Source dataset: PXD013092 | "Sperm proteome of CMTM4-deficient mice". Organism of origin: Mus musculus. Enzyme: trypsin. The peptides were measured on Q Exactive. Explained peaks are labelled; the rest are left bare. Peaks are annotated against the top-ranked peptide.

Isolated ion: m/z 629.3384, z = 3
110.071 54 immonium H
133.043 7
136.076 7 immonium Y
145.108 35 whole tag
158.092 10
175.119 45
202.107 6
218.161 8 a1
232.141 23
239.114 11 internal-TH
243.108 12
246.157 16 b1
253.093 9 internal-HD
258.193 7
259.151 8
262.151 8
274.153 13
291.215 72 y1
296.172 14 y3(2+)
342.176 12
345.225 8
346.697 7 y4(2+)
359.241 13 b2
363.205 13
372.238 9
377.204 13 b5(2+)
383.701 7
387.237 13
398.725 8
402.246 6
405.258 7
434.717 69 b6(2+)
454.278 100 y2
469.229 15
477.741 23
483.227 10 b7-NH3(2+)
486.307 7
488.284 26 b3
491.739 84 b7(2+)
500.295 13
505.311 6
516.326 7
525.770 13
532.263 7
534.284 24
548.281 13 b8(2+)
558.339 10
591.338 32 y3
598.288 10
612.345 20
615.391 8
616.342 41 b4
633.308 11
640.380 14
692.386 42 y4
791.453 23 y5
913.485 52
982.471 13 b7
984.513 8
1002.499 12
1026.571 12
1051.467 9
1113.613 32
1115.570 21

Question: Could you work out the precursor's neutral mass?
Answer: Computed: 1884.993 Da. Method: (m/z − 1.00728) × 3.

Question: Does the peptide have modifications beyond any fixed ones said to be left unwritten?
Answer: Yes, record an iTRAQ 4-plex tag on the N-terminus and an iTRAQ 4-plex tag on K13.

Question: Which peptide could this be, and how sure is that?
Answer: [+144.1021]-TLEQHDNIVTHYK[+144.1021], probability 99%

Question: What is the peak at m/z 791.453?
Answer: It is y5 at m/z 791.453: the last 5 residues (VTHYK), charge 1+.

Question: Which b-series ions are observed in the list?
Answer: b1, b2, b3, b4, b5, b6, b7 and b8.

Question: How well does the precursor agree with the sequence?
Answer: Expected m/z 629.3385; deviation -0.2 ppm.

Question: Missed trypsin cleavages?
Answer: No site was missed.